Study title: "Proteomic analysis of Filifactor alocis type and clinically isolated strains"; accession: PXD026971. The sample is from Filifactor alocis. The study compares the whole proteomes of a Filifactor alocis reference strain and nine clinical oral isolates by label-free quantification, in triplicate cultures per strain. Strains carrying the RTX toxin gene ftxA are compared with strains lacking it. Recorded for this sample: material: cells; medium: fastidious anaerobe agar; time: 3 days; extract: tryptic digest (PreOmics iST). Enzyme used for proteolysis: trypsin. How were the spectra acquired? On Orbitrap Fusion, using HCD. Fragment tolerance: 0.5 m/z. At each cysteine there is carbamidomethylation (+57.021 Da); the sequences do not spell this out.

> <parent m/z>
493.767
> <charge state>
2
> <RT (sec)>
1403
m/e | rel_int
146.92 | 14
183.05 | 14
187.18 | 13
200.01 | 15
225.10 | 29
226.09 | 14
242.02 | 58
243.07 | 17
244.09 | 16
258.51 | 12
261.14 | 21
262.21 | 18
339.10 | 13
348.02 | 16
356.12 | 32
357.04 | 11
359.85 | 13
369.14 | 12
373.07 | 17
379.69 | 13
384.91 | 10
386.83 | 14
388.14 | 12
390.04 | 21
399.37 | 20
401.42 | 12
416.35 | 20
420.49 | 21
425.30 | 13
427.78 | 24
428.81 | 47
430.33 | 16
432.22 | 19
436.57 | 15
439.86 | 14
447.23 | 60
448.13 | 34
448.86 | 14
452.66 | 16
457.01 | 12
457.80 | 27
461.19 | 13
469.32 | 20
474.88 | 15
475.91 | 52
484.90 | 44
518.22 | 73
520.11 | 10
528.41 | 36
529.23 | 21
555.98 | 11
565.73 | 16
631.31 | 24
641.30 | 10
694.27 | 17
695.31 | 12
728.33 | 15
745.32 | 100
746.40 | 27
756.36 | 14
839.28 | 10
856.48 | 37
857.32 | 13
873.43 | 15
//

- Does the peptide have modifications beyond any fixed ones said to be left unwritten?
  Negative.

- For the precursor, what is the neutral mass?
  It is 985.519 Da, since (m/z − 1.00728) × 2 gives that value.

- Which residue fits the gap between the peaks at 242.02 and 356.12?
  The gap amounts to 114.10; the matching residue is asparagine (N) at residue mass 114.04.

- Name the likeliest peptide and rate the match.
  IQNIAGENK
Estimated confidence: confident

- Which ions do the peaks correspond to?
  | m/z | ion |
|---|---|
| 745.32 | y7 |
| 518.22 | y5 |
| 447.23 | y4 |
| 242.02 | b2 |
| 484.90 | precursor-H2O++ |
| 356.12 | b3 |
| 225.10 | b2-NH3 |
| 746.40 | y7 iso1 |
| 631.31 | y6 |
| 261.14 | y2 |
| 390.04 | y3 |
| 469.32 | b4 |
| 728.33 | y7-NH3 |
| 873.43 | y8 |
| 339.10 | b3-NH3 |
| 357.04 | b3 iso1 |

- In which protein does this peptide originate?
  4-hydroxy-3-methylbut-2-enyl diphosphate reductase (ispH, E8RKD0), residues 103 to 111.

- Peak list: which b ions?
  b2, b3 and b4.

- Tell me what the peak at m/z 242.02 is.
  m/z 242.02 is identified as b2, representing the first 2 residues (IQ), charge 1+.